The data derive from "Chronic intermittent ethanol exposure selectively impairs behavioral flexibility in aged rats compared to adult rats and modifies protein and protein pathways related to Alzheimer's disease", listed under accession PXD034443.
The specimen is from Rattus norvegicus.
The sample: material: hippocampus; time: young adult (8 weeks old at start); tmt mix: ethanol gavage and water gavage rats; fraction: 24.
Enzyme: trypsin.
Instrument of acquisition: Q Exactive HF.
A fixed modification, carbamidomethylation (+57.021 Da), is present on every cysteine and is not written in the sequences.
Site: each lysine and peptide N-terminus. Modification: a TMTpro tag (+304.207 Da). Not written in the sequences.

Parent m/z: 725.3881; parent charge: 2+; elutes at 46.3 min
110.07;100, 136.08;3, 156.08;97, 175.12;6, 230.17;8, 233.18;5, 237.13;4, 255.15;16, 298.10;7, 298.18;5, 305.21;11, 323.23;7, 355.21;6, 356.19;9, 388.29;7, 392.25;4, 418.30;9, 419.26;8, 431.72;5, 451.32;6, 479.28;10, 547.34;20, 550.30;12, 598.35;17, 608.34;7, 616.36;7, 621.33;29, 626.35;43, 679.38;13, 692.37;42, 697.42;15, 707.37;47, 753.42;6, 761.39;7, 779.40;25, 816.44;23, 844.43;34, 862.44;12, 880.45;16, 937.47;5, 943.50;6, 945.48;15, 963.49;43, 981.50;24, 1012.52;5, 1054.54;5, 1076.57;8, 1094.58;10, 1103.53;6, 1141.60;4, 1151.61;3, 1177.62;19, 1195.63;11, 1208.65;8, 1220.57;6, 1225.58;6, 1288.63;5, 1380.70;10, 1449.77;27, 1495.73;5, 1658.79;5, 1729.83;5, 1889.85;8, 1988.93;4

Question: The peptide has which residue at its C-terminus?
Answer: Histidine, i.e. H.

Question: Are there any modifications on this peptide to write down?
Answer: No modifications to list.

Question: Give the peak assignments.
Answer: 156.08 [y1 +H]; 255.15 [y2 +V]; 356.19 [y3 +T]; 419.26 [b1 +N]; 550.30 [b2 +M]; 621.33 [b3 +A]; 692.37 [b4 +A]; 779.40 [b5 +S]; 880.45 [b6 +T]; 981.50 [b7 +T]; 1094.58 [b8 +I]; 1195.63 [b9 +T]; 237.13 [y2-H2O]; 761.39 [b5-H2O]; 862.44 [b6-H2O]; 963.49 [b7-H2O]; 1076.57 [b8-H2O]; 1177.62 [b9-H2O]; 1449.77 [precursor]; 110.07 [immonium H]; 305.21 [cleaved tag]

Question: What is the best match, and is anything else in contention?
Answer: NMAASTTITVH [0.99]

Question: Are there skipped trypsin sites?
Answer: None were missed.

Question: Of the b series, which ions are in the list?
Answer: b1, b2, b3, b4, b5, b6, b7, b8 and b9.